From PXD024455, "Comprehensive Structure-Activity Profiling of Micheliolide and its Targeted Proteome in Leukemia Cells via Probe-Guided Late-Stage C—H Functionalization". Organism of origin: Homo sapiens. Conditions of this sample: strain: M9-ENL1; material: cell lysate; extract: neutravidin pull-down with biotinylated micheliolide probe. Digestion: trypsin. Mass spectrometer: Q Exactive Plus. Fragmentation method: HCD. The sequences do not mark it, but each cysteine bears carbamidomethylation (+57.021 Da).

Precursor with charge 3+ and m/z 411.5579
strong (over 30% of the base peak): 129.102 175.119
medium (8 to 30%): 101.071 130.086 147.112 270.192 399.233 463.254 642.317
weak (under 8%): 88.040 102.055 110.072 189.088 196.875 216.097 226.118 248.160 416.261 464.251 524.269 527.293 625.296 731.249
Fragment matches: 147.112 (y1), 248.160 (y2), 463.254 (y4), 270.192 (b2), 399.233 (b3), 527.293 (b4), 642.317 (b5), 129.102 (y1-H2O), 130.086 (y1-NH3), 625.296 (b5-NH3), 216.097 (int SQ), 88.040 (imm D), 101.071 (imm Q), 102.055 (imm E)
Leading candidate: RLEQDKSQTK
ID confidence: 0.99
Error: -0.2 ppm
Share of listed intensity explained: 77%
Backbone bonds with an ion: 7 of 9
Source protein: E3 ubiquitin-protein ligase TRIP12 (TRIP12, Q14669)
Residues: 1761-1770
Species: Homo sapiens
Residues whose order the peaks leave open: R1-L2, S7-Q8